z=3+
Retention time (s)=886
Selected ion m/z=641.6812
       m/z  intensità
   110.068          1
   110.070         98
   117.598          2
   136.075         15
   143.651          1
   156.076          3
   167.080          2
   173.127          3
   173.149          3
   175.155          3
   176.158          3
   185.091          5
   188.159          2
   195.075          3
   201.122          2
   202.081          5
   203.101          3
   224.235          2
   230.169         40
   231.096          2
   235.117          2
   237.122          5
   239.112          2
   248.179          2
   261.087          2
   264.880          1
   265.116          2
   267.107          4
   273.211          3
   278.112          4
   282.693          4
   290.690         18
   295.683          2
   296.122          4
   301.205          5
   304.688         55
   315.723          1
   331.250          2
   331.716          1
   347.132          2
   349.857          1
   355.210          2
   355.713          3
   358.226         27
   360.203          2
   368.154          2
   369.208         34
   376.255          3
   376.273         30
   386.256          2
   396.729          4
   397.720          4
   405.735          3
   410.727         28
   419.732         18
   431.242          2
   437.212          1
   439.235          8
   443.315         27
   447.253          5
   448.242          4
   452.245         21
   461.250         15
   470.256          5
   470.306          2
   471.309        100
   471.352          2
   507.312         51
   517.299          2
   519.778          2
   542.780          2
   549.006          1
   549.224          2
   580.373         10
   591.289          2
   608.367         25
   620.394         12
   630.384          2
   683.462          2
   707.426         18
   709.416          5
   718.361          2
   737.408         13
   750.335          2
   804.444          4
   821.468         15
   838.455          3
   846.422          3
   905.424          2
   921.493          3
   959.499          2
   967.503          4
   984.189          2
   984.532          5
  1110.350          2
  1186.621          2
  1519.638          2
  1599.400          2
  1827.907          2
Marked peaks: y1 +K[TMT6plex] at 376.273, y2 +M at 507.312, y3 +I at 620.394, y4 +S at 707.426, y5 +N at 821.468, y6 +Y at 984.532, y8 +TT at 1186.621, b1 +[TMT6plex]-A at 301.205, b2 +G at 358.226, b3 +I at 471.309, b4 +H at 608.367, b4++ at 304.688, b5 +E at 737.408, b5++ at 369.208, b6 +T at 838.455, b6++ at 419.732, b7++ +T at 470.256, y5-NH3 at 804.444, y6-NH3 at 967.503, b4-H2O++ at 295.683, b5-H2O++ at 360.203, b6-H2O++ at 410.727, b7-H2O at 921.493, b7-H2O++ at 461.250, b8-H2O++ at 542.780, a1 at 273.211, a3 at 443.315, a4 at 580.373, a5 at 709.416, internal-SI-CO at 173.127, internal-TT-H2O at 185.091, internal-SI at 201.122, internal-NS at 202.081, internal-TT at 203.101, internal-ET at 231.096, internal-TY-CO at 237.122, internal-HE-CO at 239.112, internal-TY at 265.116, internal-HE at 267.107, internal-YN at 278.112, internal-HET at 368.154, internal-GIHE at 437.212, Imm-H at 110.070, Imm-Y at 136.075, intact tag at 230.169
Match: [TMT6plex]-AGIHETTYNSIMK[TMT6plex]
Match probability: 0.99
Chemical formula: C79[13C]8H141N19[15N]2O25S | Calculated monoisotopic mass: 1922.0337 Da | Matched intensity: 82% | Precursor neutral mass: 1922.022 Da | Cleavage: one end was not made by the enzyme | Stretches of unproven order: none

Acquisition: Proteolytic enzyme: trypsin. Ions fragmented via HCD.